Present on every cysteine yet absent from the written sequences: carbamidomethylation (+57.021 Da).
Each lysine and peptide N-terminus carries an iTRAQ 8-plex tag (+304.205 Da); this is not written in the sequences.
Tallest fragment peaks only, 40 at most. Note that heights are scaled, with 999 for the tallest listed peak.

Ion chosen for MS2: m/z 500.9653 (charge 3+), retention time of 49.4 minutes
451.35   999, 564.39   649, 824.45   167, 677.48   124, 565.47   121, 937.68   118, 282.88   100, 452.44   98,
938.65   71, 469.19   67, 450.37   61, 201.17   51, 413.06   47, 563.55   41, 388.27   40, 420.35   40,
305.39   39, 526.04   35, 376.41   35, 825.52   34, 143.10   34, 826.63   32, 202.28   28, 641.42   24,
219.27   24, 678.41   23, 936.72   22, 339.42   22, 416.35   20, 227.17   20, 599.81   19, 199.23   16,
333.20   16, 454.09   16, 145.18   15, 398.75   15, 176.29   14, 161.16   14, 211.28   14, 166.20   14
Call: DAADFLLK
P(correct): 85%
Mods: only the fixed ones; Elemental formula: C55[13C]14H113N15[15N]2O19; Calculated mass: 1499.8809 Da; Order not shown by the fragments: A2-F5
Peaks accounted for:
451.35  y1
564.39  y2
282.88  y2^2
677.48  y3
420.35  b1
937.68  b6
469.19  b6^2
526.04  b7^2
824.45  b5 or y4
452.44  y1 M+1
565.47  y2 M+1
678.41  y3 M+1
938.65  b6 M+1

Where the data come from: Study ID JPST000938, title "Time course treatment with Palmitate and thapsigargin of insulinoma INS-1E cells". The biological material was derived from Rattus rattus. Sample conditions: material: INS-1E insulinoma cells; strain: INS-1E. Peptides were produced with trypsin as the protease. Peptides were fragmented with CID and the spectra were recorded on LTQ Orbitrap Velos. Fragment tolerance: 0.5 m/z.